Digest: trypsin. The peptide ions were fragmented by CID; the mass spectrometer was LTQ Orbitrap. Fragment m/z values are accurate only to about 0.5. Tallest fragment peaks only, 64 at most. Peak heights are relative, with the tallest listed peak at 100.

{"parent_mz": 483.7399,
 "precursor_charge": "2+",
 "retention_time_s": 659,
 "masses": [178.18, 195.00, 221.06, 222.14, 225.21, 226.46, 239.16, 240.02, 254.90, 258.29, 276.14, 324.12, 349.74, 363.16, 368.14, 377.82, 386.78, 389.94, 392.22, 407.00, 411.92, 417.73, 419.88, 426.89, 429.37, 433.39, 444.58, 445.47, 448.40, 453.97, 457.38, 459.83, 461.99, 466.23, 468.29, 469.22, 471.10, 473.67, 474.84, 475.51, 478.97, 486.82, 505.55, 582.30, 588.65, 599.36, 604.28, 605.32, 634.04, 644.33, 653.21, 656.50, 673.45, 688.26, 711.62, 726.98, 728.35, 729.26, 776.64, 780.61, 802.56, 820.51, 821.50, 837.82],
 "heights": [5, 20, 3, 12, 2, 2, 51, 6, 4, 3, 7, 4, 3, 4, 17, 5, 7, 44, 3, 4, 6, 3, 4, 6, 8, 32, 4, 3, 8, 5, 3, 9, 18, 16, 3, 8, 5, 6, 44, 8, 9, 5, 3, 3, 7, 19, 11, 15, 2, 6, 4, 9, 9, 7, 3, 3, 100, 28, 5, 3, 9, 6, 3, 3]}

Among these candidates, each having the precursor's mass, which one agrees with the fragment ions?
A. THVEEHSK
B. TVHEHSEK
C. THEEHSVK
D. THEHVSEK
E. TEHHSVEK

Choice D (THEHVSEK). The number of matched b and y ions is 4 for A, 5 for B, 7 for C, 11 for D and 7 for E.

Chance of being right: 99%
Peak assignments:
- 276.14: y2
- 363.16: y3
- 599.36: y5
- 728.35: y6
- 433.39: y7^2
- 239.16: b2
- 368.14: b3
- 604.28: b5
- 582.30: y5-NH3
- 221.06: b2-H2O
- 474.84: parent-H2O^2
- 729.26: y6 13C